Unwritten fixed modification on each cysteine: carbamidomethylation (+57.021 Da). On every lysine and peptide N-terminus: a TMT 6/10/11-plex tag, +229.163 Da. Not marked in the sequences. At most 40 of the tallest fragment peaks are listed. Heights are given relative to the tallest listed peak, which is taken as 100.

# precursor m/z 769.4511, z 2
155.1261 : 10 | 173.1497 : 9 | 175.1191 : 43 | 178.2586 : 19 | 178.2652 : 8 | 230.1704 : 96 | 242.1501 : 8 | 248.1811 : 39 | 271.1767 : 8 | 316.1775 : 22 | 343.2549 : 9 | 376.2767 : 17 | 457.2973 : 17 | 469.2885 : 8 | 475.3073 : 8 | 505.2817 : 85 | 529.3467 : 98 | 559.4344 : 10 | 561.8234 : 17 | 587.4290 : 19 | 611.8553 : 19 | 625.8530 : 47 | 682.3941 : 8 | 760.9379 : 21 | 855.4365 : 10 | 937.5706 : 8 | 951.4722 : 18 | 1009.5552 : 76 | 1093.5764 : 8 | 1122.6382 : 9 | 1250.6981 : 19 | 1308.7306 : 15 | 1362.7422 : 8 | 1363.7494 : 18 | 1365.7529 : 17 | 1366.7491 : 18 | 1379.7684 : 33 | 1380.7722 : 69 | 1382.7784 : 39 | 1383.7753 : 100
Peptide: KFCDIQIR 99%
Calculated monoisotopic mass: 1536.8852 Da
Precursor error: +1.6 ppm
Matched intensity: 52%
Measured neutral mass: 1536.888 Da
Residues the ladder does not order: F2-D4
Matched peaks:
- 175.1191: y1
- 230.1704: tag ion
- 242.1501: int IQ
- 271.1767: y2-NH3
- 505.2817: b4^2+
- 529.3467: y4
- 559.4344: a1
- 561.8234: b5^2+
- 587.4290: b1
- 625.8530: b6^2+
- 682.3941: b7^2+
- 760.9379: p-NH3^2+
- 951.4722: y7
- 1009.5552: b4
- 1122.6382: b5
- 1250.6981: b6

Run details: The sample originates from Cricetulus griseus. Experimental condition: tmt channels: CHO-K1-IgG cells, CHL-YN-IgG cells, lung tissue (triplicates); fraction: 24. Enzyme used for proteolysis: trypsin. Spectra from Orbitrap Fusion Lumos, fragmentation method HCD.